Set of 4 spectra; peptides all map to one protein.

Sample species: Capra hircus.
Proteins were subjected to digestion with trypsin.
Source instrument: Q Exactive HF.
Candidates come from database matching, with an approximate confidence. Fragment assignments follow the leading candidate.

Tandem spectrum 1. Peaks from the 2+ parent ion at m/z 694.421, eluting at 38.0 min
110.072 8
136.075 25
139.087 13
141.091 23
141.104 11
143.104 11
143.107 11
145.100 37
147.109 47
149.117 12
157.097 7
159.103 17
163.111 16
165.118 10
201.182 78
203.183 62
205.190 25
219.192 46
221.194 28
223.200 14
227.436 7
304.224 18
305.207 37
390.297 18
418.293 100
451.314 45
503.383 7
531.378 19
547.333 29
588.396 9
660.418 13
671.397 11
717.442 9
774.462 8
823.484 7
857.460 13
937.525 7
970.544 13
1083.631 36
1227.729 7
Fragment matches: 451.314 (y1 +K[+304.2054]), 671.397 (y3 +GY), 857.460 (y5 +GE), 970.544 (y6 +L), 418.293 (b1 +[+304.2054]-L), 531.378 (b2 +L), 588.396 (b3 +G), 717.442 (b4 +E), 774.462 (b5 +G), 937.525 (b6 +Y), 390.297 (a1), 503.383 (a2), 136.075 (Imm-Y)
Match: [+304.2054]-LLGEGYK[+304.2054] - very strong

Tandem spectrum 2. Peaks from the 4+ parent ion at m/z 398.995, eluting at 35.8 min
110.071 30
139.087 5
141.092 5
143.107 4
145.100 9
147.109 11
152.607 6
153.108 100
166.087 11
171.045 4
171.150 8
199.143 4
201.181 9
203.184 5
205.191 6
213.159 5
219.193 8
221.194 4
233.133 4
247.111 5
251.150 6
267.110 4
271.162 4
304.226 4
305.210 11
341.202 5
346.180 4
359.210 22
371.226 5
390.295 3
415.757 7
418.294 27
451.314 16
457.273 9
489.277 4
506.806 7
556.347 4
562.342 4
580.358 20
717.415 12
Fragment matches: 451.314 (y1 +K[+304.2054]), 580.358 (y2 +E), 717.415 (y3 +H), 359.210 (y3^2+), 415.757 (y4^2+ +L), 489.277 (y5^2+ +M[+15.9949]), 418.294 (b1 +[+304.2054]-L), 562.342 (y2-H2O), 457.273 (y5-CH4SO^2+), 390.295 (a1), 346.180 (int(VVM[+15.9949])), 110.071 (Imm-H), 305.210 (intact tag)
Match: [+304.2054]-LVVM[+15.9949]LHEK[+304.2054] - very strong

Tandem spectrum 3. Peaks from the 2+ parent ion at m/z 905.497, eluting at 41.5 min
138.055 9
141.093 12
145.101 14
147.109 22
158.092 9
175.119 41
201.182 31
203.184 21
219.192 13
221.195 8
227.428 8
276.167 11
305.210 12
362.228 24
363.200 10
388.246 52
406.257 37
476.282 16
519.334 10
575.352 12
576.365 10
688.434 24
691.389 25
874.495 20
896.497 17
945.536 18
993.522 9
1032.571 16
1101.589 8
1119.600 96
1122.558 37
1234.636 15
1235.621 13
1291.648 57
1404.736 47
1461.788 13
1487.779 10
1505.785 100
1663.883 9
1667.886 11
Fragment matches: 175.119 (y1 +R), 276.167 (y2 +T), 363.200 (y3 +S), 476.282 (y4 +L), 575.352 (y5 +V), 688.434 (y6 +I), 874.495 (y8 +GE), 945.536 (y9 +A), 1032.571 (y10 +S), 1119.600 (y11 +S), 1234.636 (y12 +D), 1291.648 (y13 +G), 1404.736 (y14 +L), 406.257 (b1 +[+304.2054]-T), 576.365 (b3 +LG), 691.389 (b4 +D), 993.522 (b8), 1122.558 (b9 +E), 158.092 (y1-NH3), 1101.589 (y11-H2O), 896.497 (precursor-H2O^2+)
Match: [+304.2054]-TLGDSSAGEIVLSTR - very strong

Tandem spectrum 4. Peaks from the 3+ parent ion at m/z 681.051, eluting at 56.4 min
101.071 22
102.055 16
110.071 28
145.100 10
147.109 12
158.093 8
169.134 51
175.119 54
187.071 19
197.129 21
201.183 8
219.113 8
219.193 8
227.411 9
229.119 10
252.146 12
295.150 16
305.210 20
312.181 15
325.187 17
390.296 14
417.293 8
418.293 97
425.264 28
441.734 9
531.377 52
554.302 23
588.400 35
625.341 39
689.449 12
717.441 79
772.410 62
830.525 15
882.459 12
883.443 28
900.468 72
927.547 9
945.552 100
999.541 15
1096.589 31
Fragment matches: 175.119 (y1 +R), 312.181 (y2 +H), 425.264 (y3 +L), 554.302 (y4 +E), 625.341 (y5 +A), 772.410 (y6 +F), 900.468 (y7 +Q), 999.541 (y8 +V), 1096.589 (y9 +P), 418.293 (b1 +[+304.2054]-L), 531.377 (b2 +L), 588.400 (b3 +G), 717.441 (b4 +E), 830.525 (b5 +L), 945.552 (b6 +D), 158.093 (y1-NH3), 295.150 (y2-NH3), 882.459 (y7-H2O), 883.443 (y7-NH3), 441.734 (y7-H2O^2+), 927.547 (b6-H2O), 390.296 (a1), 689.449 (a4), 169.134 (int(PV-CO)), 187.071 (int(GE)), 197.129 (int(PV)), 219.113 (int(FA)), 229.119 (int(LD)), 325.187 (int(PVQ)), 101.071 (Imm-Q), 102.055 (Imm-E), 110.071 (Imm-H), 305.210 (intact tag)
Match: [+304.2054]-LLGELDPVQFAELHR - very strong

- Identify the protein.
  Platelet-derived growth factor receptor beta (PDGFRB, A0A8C2NBM8).

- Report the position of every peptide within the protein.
  LVVMLHEK (156-163), LLGELDPVQFAELHR (317-331), TLGDSSAGEIVLSTR (355-369), LLGEGYK (1008-1014).

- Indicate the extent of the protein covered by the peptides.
  Coverage = 45/1151 residues = 4%.